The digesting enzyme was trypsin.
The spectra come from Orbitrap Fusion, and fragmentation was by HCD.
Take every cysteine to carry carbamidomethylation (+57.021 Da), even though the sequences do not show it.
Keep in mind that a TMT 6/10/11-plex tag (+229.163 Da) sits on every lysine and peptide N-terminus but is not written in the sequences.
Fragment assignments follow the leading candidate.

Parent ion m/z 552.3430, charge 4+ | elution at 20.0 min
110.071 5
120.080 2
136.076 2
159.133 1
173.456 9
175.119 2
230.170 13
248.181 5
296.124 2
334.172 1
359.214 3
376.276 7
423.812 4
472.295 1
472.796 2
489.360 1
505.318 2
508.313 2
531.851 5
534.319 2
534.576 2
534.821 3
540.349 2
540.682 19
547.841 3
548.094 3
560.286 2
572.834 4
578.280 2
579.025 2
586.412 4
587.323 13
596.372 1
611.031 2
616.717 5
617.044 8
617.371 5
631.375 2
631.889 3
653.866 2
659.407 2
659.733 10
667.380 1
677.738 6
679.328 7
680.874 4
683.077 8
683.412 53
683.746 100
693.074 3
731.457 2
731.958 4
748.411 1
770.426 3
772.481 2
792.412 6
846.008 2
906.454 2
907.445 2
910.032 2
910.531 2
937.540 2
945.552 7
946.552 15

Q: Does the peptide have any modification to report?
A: No, nothing to report.

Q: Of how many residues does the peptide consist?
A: It contains 11 residues.

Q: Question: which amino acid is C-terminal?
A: Lysine (K)

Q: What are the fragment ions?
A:
  376.276 y1 +K
  423.812 y3^2 +IK
  531.851 y5^2 +SE
  596.372 y6^2 +E
  631.889 y7^2 +A
  540.682 y8^3 +K
  579.025 y9^3 +D
  616.717 y10^3 +L
  359.214 b1 +E
  472.295 b2 +L
  587.323 b3 +D
  472.796 b4^2 +K
  508.313 b5^2 +A
  572.834 b6^2 +E
  680.874 b8^2 +SE
  611.031 b10^3 +IK
  547.841 prec-18^4
  230.170 intact tag
  548.094 prec-18^4 M+1

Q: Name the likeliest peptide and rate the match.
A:
#1 ELDKAESEIKK - near certain, 99%

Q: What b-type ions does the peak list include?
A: b1, b2, b3, b4, b5, b6, b8 and b10.